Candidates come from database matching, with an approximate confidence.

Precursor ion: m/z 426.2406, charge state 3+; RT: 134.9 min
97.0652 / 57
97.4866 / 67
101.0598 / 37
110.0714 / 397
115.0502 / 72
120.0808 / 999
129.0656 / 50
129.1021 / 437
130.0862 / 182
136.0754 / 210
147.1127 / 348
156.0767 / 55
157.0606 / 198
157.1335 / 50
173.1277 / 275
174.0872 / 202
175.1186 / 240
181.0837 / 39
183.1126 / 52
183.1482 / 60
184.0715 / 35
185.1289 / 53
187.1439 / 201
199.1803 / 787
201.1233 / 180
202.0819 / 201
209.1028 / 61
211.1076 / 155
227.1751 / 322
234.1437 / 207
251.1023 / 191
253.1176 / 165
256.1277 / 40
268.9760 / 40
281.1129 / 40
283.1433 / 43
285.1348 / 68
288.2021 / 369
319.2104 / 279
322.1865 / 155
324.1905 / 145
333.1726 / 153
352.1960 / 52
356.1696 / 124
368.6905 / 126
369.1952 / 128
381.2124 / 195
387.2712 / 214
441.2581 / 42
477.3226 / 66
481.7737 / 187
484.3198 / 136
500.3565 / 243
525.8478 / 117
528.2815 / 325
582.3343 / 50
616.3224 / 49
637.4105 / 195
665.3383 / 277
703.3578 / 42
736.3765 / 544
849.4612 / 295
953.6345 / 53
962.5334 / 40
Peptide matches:
* NSLLLAHFFSK, 99%
Modifications: none; Molecular formula: C61H93N15O15; Matched intensity: 64%; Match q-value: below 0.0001; Source protein: Mediator of RNA polymerase II transcription subunit 5 (NUT1, P53114); Neutral mass: 1275.700 Da
Explained peaks: 147.1127 = y1+ | 234.1437 = y2+ | 381.2124 = y3+ | 528.2815 = y4+ | 665.3383 = y5+ | 333.1726 = y5++ | 736.3765 = y6+ | 368.6905 = y6++ | 849.4612 = y7+ | 962.5334 = y8+ | 481.7737 = y8++ | 202.0819 = b2+ | 129.1021 = y1-H2O+ | 130.0862 = y1-NH3+ | 256.1277 = y4-NH3++ | 184.0715 = b2-H2O+ | 174.0872 = a2+ | 157.1335 = int LA-CO | 173.1277 = int SL-CO | 183.1126 = int SL-H2O | 185.1289 = int LA | 199.1803 = int LL-CO | 201.1233 = int SL | 209.1028 = int AH | 227.1751 = int LL | 285.1348 = int HF | 322.1865 = int LAH | 356.1696 = int AHF | 110.0714 = immonium H | 120.0808 = immonium F

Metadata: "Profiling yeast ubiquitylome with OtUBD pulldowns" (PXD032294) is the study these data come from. The sample material stems from Saccharomyces cerevisiae. Sample conditions: material: whole cell lysate, affinity pulldown eluate; medium: YPD; time: mid-exponential phase. Enzymatic digestion was performed using trypsin. What were the spectra measured on? Q Exactive.